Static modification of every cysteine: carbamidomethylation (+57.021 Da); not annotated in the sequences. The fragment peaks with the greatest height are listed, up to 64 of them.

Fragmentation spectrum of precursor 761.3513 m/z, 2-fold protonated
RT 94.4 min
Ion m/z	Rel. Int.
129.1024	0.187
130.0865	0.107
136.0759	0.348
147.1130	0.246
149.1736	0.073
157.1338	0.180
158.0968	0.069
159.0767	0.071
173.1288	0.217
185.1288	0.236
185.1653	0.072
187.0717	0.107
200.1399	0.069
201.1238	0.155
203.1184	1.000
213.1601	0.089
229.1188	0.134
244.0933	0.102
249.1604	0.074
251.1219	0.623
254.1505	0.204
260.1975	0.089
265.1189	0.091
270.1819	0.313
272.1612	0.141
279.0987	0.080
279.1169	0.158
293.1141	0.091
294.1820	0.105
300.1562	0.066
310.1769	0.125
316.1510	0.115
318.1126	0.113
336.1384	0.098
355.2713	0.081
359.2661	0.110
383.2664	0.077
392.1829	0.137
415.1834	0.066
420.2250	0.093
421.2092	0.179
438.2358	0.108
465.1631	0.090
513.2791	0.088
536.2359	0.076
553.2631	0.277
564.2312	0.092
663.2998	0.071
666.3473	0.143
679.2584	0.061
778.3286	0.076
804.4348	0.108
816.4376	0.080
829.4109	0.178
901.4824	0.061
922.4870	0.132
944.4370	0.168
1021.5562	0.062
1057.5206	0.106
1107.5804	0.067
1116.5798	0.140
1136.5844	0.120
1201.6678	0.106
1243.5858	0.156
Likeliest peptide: FMGELDYIDQYK, probability 0.99
Calculated mass: 1520.6857 Da
Share of listed intensity explained: 41%
Protein: RND transporter, HAE1/HME family, permease protein (HMPREF0397_1742, D5REV7)
Protein's organism: Fusobacterium nucleatum
Measured neutral mass: 1520.688 Da
Peak labels: y1-H2O at 129.1024, y1-NH3 at 130.0865, imm Y at 136.0759, y1 at 147.1130, a2 at 251.1219, b2 at 279.1169, internal GEL at 300.1562, y2 at 310.1769, internal MGE at 318.1126, b3 at 336.1384, internal LDY at 392.1829, internal GELD at 415.1834, y3-H2O at 420.2250, y3-NH3 at 421.2092, y3 at 438.2358, y4-NH3 at 536.2359, y4 at 553.2631, y5 at 666.3473, y6 at 829.4109, y7 at 944.4370, y8 at 1057.5206, y10 at 1243.5858

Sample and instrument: The specimen is from Fusobacterium nucleatum subsp. nucleatum ATCC 23726. The sample: strain: ATCC 23726; material: cells; genome: NZ_CP028109.1. Enzyme: trypsin. Note that the data were acquired on Orbitrap Fusion with HCD fragmentation.